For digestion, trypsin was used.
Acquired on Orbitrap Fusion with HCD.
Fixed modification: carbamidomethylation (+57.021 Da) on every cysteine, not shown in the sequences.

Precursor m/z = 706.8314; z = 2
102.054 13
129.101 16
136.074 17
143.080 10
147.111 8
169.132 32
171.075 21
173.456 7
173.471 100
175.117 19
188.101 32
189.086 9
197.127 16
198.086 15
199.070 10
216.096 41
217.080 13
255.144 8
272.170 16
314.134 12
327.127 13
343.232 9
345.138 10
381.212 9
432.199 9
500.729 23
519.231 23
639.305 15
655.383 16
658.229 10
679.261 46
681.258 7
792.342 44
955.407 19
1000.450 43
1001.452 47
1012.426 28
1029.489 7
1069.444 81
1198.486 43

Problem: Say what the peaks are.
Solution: y9 13C at 1001.452; y9 at 1000.450; y9^2 at 500.729; b9 at 955.407; y1-H2O at 129.101; b6 at 639.305; immonium E at 102.054; b2 at 217.080; b3 at 314.134; b2-H2O at 199.070; y3 at 343.232; a2 at 189.086; y1 at 147.111

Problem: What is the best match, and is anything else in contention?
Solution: SEPVPESNDDPVK
Confidence: 99%
Looks chimeric with: NTEGGYLCSCPR, charge 2, m/z 707.30; its peaks: y1 at 175.117; b2 at 216.096; y2 at 272.170; b3 at 345.138; y3 at 432.199; y4 at 519.231; y5 at 679.261; y6 at 792.342; y8 at 1012.426; y9 at 1069.444; y10 at 1198.486